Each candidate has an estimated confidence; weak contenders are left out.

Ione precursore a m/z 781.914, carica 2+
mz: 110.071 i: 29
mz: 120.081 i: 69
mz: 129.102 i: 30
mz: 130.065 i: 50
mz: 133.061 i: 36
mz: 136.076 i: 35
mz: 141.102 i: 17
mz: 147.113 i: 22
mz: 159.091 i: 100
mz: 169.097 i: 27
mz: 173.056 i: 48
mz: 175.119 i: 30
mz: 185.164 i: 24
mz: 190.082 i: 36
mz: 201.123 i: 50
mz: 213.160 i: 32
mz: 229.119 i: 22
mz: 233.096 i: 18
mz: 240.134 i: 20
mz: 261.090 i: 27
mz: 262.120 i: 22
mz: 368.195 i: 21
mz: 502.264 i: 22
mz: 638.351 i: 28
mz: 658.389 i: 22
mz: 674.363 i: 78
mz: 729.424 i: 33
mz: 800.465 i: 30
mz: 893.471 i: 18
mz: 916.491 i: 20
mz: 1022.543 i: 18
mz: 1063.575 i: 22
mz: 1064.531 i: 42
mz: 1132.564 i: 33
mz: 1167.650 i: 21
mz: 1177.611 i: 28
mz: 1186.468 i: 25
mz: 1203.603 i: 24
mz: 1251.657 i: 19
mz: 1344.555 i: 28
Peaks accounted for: 175.119 y1 +R, 1022.543 y8, 120.081 F immonium, 159.091 W immonium
Suggested sequence: LALDGATWADVFKR
Reliability: about even, 60%
Neutral mass: 1561.813 Da

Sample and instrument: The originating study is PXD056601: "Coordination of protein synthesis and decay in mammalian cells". The sample material stems from Mus musculus. The digestion used trypsin. For these measurements the instrument was Orbitrap Exploris 480 and fragmentation was done by HCD.